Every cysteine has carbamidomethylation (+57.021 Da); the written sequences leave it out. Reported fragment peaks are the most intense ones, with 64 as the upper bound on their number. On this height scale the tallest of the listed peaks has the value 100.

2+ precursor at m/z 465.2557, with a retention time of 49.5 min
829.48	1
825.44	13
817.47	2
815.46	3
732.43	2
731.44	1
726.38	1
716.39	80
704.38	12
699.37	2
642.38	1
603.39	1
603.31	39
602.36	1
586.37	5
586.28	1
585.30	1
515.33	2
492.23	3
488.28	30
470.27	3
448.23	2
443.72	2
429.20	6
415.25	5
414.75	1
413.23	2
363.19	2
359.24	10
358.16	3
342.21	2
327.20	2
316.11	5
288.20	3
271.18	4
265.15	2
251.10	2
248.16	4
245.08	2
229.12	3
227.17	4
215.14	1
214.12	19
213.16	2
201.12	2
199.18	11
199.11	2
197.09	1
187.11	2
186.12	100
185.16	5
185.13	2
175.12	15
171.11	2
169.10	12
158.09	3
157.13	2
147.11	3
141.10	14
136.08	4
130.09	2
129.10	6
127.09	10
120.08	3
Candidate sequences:
- NVIDEAIR (very strong)
Modifications: none
Elemental formula: C39H68N12O14
Bonds covered: 7 of 7
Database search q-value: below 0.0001
Residues the ladder does not order: none
Labelled peaks: [(157.13, "int. AI-CO"), (158.09, "y1-NH3"), (175.12, "y1"), (185.13, "int. AI"), (185.16, "int. VI-CO"), (186.12, "a2"), (197.09, "b2-NH3"), (201.12, "int. ID-CO"), (213.16, "int. VI"), (214.12, "b2"), (229.12, "int. ID"), (245.08, "int. DE"), (271.18, "y2-NH3"), (288.20, "y2"), (316.11, "int. DEA"), (327.20, "b3"), (342.21, "y3-NH3"), (358.16, "int. IDE"), (359.24, "y3"), (429.20, "int. IDEA"), (470.27, "y4-H2O"), (488.28, "y4"), (585.30, "y5-H2O"), (586.28, "y5-NH3"), (603.31, "y5"), (699.37, "y6-NH3"), (716.39, "y6"), (815.46, "y7")]

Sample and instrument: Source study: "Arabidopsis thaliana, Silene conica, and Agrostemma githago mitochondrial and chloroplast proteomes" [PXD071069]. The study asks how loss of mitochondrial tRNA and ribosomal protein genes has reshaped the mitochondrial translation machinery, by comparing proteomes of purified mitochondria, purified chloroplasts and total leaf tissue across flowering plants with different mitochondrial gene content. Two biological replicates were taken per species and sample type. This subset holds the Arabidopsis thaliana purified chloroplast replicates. Sample conditions: organism: Arabidopsis thaliana; strain: Col-0; material: purified chloroplasts from rosette leaves; time: about 9 weeks after sowing; medium: potting mix, short day (10 h light); extract: PreOmics iST lysis, S-trap tryptic digest. The digestion used trypsin. The fragmentation method was HCD, and the measurements were made on Q Exactive HF.